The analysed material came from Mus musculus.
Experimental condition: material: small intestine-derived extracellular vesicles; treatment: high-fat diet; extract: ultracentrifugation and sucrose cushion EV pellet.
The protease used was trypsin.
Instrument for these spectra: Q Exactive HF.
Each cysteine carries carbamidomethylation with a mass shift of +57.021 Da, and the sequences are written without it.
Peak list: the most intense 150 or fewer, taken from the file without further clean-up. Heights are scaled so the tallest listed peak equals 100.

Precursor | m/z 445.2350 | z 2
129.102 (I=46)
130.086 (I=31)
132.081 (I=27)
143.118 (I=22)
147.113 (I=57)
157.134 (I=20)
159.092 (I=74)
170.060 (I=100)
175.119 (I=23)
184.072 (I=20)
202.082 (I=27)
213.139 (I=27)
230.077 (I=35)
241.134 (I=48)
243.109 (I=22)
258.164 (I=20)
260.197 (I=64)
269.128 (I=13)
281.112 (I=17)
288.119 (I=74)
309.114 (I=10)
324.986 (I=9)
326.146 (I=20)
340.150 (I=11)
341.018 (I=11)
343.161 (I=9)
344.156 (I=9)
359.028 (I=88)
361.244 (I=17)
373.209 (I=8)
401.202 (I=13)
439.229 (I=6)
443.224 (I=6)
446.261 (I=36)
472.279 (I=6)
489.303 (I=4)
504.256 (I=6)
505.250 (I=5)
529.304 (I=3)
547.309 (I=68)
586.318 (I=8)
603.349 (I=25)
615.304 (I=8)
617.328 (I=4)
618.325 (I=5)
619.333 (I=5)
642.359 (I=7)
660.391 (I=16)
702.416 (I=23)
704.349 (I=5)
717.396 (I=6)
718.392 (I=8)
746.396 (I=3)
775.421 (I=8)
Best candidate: NDITGELK
Chance of being right: 98%
Calculated mass: 888.4553 Da
Error: +0.2 ppm
Matched intensity: 36%
Backbone bonds with an ion: 5 of 7
Species: Mus musculus
Measured neutral mass: 888.455 Da
Order not shown by the fragments: T4-E6
Ions assigned:
* 129.10 = y1-H2O
* 130.09 = y1-NH3
* 147.11 = y1
* 202.08 = a2
* 230.08 = b2
* 260.20 = y2
* 288.12 = int(TGE)
* 343.16 = b3
* 401.20 = int(ITGE)
* 547.31 = y5
* 660.39 = y6
* 775.42 = y7